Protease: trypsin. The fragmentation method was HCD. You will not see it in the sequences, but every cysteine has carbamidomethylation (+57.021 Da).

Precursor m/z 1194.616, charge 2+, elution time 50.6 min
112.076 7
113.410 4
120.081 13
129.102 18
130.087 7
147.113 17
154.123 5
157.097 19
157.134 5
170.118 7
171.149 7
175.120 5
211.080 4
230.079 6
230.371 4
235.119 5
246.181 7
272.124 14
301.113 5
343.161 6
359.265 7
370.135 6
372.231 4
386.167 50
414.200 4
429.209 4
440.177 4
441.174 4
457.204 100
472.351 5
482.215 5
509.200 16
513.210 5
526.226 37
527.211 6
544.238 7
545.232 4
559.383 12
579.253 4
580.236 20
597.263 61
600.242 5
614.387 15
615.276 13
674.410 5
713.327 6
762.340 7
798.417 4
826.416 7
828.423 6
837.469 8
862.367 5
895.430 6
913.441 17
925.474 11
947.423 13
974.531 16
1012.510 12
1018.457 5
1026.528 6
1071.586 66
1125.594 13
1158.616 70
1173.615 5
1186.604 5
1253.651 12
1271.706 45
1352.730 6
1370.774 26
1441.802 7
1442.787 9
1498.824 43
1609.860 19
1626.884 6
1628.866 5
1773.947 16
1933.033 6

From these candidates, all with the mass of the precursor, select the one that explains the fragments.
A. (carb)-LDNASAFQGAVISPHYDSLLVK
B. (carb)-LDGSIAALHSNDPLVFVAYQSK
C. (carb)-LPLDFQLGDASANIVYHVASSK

(carb)-LDNASAFQGAVISPHYDSLLVK, listed as A. Series b and y, matched ions: 25 for A, 3 for B and 2 for C.

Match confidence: 90%
Labelled peaks: 120.081 is Imm-F, 129.102 is a(1)+, 130.087 is y(1)-NH3+, 147.113 is y(1)+, 157.097 is b(1)+, 230.079 is int DN, 235.119 is int PH, 246.181 is y(2)+, 272.124 is b(2)+, 301.113 is int DNA, 359.265 is y(3)+, 386.167 is b(3)+, 429.209 is a(4)+, 440.177 is b(4)-NH3+, 457.204 is b(4)+, 472.351 is y(4)+, 513.210 is int PHYD, 526.226 is b(5)-H2O+, 527.211 is b(5)-NH3+, 544.238 is b(5)+, 559.383 is y(5)+, 597.263 is b(6)-H2O+, 600.242 is int PHYDS, 615.276 is b(6)+, 674.410 is y(6)+, 713.327 is int PHYDSL, 762.340 is b(7)+, 837.469 is y(7)+, 947.423 is b(9)+, 974.531 is y(8)+, 1018.457 is b(10)+, 1071.586 is y(9)+, 1158.616 is y(10)+, 1271.706 is y(11)+, 1370.774 is y(12)+, 1441.802 is y(13)+, 1498.824 is y(14)+, 1609.860 is y(15)-NH3+, 1626.884 is y(15)+, 1773.947 is y(16)+